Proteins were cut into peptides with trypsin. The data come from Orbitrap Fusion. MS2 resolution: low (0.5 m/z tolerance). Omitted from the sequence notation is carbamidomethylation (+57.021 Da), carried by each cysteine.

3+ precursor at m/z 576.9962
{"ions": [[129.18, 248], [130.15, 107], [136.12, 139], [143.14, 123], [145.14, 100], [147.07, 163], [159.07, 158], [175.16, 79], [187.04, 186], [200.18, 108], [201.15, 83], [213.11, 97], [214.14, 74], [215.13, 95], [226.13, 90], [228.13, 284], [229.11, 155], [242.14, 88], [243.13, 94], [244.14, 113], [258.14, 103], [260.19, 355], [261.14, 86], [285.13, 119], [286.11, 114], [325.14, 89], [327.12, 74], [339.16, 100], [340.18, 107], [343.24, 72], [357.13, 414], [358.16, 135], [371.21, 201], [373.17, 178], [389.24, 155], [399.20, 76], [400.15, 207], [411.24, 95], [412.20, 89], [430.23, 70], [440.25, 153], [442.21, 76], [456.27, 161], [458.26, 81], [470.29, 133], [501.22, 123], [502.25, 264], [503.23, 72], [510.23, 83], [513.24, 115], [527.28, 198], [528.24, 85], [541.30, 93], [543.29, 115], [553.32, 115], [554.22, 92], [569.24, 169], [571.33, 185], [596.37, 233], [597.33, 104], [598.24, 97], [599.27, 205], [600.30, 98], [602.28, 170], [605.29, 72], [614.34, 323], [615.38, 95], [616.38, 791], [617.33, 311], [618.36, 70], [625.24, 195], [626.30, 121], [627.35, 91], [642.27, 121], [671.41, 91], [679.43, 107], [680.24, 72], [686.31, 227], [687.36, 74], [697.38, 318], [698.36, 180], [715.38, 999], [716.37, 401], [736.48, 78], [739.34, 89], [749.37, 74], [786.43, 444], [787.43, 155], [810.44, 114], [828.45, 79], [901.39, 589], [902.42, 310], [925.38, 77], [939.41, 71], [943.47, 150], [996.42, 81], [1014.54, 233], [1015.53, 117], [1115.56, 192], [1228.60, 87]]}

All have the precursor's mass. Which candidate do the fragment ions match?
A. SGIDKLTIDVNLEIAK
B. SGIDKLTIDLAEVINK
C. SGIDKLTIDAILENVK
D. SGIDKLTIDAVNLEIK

Candidate D: SGIDKLTIDAVNLEIK. Matches among the b and y ions: 17 for A, 18 for B, 17 for C and 21 for D.

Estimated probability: 0.99
Ion assignments:
y1: 147.07
y2-NH3: 243.13
b3: 258.14
y2: 260.19
y3-H2O: 371.21
b4: 373.17
y3: 389.24
y8-H2O++: 442.21
b5: 501.22
y4: 502.25
y4 isotope: 503.23
y5-NH3: 599.27
y5-NH3 isotope: 600.30
b12-H2O++: 605.29
b6 or b12++: 614.34
y5: 616.38
y5 isotope: 617.33
b7-H2O or y6-H2O: 697.38
y6 or b7: 715.38
y13++: 736.48
y7: 786.43
y7 isotope: 787.43
b8-H2O: 810.44
b8: 828.45
y8: 901.39
y8 isotope: 902.42
b9-H2O: 925.38
b9: 943.47
y9 or b10: 1014.54
y10: 1115.56
y11: 1228.60